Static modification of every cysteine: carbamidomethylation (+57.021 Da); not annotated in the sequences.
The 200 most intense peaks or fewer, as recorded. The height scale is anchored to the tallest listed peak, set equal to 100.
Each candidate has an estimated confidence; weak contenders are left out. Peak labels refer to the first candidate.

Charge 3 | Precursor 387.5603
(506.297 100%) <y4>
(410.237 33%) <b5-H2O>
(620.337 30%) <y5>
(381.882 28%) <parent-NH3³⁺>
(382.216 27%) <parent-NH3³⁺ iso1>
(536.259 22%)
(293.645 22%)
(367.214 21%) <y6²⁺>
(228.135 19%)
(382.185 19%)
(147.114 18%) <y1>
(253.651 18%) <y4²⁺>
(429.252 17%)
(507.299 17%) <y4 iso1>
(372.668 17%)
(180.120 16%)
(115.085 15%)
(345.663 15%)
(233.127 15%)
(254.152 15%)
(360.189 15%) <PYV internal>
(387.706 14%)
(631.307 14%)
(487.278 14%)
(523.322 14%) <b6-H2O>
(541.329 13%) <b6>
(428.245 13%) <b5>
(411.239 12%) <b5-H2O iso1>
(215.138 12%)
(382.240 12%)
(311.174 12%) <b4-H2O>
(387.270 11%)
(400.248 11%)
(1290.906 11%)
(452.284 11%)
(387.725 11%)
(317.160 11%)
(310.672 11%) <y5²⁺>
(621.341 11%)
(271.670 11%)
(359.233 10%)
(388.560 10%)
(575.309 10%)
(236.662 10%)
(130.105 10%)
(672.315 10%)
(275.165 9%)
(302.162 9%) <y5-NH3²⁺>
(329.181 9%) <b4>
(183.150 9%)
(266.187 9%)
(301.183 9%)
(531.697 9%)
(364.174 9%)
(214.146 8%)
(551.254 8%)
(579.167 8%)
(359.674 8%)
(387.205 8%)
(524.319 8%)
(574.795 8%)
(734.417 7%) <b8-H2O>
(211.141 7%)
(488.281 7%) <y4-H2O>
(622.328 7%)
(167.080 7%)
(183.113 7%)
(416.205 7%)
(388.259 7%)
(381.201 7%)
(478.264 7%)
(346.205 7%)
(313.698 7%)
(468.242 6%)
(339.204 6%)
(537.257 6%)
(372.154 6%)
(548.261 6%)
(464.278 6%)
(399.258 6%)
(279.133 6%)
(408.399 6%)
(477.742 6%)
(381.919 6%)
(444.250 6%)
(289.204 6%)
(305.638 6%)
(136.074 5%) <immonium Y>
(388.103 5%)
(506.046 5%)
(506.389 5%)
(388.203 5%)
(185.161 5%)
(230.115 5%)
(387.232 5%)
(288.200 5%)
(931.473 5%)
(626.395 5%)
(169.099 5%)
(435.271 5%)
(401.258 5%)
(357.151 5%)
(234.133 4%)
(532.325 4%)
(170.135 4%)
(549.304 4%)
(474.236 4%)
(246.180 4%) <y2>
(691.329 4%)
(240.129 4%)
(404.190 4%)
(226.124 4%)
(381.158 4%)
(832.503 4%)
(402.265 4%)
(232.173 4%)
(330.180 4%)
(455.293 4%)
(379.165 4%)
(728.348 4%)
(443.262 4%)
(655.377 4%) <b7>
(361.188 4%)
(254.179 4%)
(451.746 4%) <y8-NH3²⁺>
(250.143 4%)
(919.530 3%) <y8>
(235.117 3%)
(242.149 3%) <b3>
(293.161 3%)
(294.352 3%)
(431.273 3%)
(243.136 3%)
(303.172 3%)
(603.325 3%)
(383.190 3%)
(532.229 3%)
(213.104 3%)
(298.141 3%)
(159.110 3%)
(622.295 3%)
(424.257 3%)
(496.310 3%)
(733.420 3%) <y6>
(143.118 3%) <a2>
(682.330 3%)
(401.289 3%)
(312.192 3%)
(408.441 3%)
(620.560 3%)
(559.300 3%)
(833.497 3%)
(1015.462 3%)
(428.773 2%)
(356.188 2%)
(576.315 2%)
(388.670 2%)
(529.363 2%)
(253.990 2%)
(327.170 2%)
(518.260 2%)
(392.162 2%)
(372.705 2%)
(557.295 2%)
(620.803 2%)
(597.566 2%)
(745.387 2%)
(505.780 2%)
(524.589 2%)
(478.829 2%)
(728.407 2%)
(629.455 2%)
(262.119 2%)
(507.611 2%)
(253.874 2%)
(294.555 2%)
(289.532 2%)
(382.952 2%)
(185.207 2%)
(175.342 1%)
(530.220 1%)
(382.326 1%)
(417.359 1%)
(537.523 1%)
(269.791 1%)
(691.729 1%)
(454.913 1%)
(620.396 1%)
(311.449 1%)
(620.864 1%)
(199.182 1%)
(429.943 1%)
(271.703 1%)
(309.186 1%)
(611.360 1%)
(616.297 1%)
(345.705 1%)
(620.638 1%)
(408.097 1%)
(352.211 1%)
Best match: VAASVLNPYVK
Conf.: 0.99
Other possibilities: none close
Calculated mass: 1159.6601 Da; Precursor error: -0.9 ppm; Explained intensity: 31%; Organism: Homo sapiens; Order taken from the database: V1-A3, P8-Y9

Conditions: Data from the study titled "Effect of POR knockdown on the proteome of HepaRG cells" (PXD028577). The biological source of the sample is Homo sapiens. Recorded for this sample: strain: HepaRG; material: differentiated HepaRG cells. Digestion was done with trypsin. Analysis was carried out on 6550 iFunnel Q-TOF LC/MS.